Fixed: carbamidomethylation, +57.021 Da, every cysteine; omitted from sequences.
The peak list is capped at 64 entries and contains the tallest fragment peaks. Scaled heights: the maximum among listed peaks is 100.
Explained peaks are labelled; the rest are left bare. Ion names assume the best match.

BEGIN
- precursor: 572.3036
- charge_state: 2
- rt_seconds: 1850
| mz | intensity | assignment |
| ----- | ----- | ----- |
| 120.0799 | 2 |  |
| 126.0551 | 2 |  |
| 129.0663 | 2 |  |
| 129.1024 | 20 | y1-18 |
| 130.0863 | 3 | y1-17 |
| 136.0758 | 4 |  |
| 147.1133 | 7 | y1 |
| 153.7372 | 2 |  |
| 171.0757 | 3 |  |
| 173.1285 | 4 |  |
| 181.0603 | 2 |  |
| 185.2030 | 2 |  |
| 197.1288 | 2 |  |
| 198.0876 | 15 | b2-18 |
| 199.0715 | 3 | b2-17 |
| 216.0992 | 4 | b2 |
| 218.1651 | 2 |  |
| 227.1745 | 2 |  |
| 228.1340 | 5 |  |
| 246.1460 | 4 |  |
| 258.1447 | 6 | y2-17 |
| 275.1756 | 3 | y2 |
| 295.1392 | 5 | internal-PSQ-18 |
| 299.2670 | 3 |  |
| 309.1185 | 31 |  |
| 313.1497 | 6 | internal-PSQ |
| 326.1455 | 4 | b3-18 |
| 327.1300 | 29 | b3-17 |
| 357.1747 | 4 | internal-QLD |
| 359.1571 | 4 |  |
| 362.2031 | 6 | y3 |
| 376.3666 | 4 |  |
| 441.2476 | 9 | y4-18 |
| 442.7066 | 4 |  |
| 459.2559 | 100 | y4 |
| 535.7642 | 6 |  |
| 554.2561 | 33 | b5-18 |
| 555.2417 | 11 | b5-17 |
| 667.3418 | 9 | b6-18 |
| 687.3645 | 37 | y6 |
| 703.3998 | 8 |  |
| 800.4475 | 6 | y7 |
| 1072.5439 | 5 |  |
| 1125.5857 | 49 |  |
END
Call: QSQLDIPSQK
Estimated confidence: almost certain, 99%
Formula: C48H82N14O18 | Calculated mass: 1142.5932 Da | Error: -0.4 ppm | Matched intensity: 67% | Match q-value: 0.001 | Protein's organism: Plasmodium falciparum

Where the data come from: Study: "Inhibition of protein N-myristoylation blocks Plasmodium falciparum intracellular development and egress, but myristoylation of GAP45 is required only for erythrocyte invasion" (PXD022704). The material is from Plasmodium falciparum 3D7. Saponin-lysed parasites; YnMyr-labelled proteins clicked to AzTB biotin, neutravidin-enriched, reduced, alkylated, on-bead trypsin digested, StageTip desalted; nanoLC C18 50 cm, Q Exactive DDA HCD, label-free quantification. Experimental condition: strain: 3D7; material: schizont-stage parasites (saponin-lysed infected erythrocytes); treatment: vehicle (DMSO); time: 11 hours labelling, 34 to 45 hours post-invasion; medium: RPMI 1640 with Albumax II; extract: YnMyr-labelled proteins, neutravidin enriched. Cleavage enzyme: trypsin. Spectra were acquired on Q Exactive.